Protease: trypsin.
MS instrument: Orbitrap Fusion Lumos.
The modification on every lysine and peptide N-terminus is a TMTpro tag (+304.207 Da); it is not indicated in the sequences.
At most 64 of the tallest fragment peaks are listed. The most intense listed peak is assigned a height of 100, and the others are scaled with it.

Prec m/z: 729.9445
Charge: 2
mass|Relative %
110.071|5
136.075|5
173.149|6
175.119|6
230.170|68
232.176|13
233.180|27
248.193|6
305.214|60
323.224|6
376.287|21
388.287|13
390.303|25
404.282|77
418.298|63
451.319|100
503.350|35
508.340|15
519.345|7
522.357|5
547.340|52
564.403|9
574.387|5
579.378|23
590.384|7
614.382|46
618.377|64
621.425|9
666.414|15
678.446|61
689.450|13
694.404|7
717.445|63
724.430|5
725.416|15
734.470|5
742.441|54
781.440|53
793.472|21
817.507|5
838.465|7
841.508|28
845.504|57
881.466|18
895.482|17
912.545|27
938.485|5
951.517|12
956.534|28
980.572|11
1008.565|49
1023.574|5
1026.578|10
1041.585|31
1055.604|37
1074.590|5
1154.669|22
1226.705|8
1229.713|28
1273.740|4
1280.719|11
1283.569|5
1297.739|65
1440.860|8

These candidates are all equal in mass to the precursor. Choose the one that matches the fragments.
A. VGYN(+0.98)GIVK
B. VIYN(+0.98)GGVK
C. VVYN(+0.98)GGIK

Candidate C. Compare the matched b and y ions: 4 for A, 4 for B and 14 for C.

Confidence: firm, 99%
Peak labels:
* 136.075 = Y immonium
* 305.214 = cleaved tag
* 376.287 = a1
* 404.282 = b1
* 451.319 = y1
* 503.350 = b2
* 564.403 = y2
* 621.425 = y3
* 666.414 = b3
* 678.446 = y4
* 781.440 = b4
* 793.472 = y5
* 838.465 = b5
* 895.482 = b6
* 956.534 = y6
* 980.572 = a7
* 1008.565 = b7
* 1055.604 = y7